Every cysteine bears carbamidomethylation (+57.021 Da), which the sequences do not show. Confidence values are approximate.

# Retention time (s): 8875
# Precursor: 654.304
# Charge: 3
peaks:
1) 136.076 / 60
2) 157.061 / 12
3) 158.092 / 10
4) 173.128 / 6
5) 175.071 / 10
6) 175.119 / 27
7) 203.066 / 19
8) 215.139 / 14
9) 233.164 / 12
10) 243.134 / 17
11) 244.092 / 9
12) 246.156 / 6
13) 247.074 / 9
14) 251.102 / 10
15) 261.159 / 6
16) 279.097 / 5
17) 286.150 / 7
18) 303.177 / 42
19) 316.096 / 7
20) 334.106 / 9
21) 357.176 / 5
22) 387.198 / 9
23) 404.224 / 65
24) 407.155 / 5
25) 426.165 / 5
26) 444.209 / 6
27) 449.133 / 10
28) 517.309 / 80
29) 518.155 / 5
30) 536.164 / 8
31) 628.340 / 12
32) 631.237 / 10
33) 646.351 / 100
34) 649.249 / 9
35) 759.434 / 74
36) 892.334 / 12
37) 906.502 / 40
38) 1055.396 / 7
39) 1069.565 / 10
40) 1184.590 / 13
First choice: SDMDSLQDYFLELTGAR (0.99)
Modified residues: none | Molecular formula: C84H129N21O31S | Calculated monoisotopic mass: 1959.8884 Da | Matched intensity: 98% | Backbone bonds with an ion: 15 of 16 | Species: Dicentrarchus labrax | Measured neutral mass: 1959.890 Da
Peak labels:
y6+ 646.351
y5+ 517.309
y7+ 759.434
y4+ 404.224
Imm-Y 136.076
y3+ 303.177
y8+ 906.502
y1+ 175.119
b2+ 203.066
LE internal 243.134
LT internal 215.139
y10+ 1184.590
b8+ 892.334
y6-H2O+ 628.340
FL-CO internal 233.164
b4+ 449.133
DY-CO internal 251.102
y1-NH3+ 158.092
b6-H2O+ 631.237
y9+ 1069.565
a2+ 175.071
QD internal 244.092
b6+ 649.249
b3+ 334.106
y4-NH3+ 387.198
DM internal 247.074
b5+ 536.164
y3-NH3+ 286.150
b9+ 1055.396
b3-H2O+ 316.096
FL internal 261.159
y2+ 246.156
DSLQ internal 444.209
b5-H2O+ 518.155
DYF internal 426.165
LQD internal 357.176
QDY internal 407.155
DY internal 279.097

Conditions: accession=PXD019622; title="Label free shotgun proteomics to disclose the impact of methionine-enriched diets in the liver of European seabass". The material is from Dicentrarchus labrax. Sample details: material: liver; time: 85 days of feeding. Enzyme: trypsin. The instrument used was Q Exactive.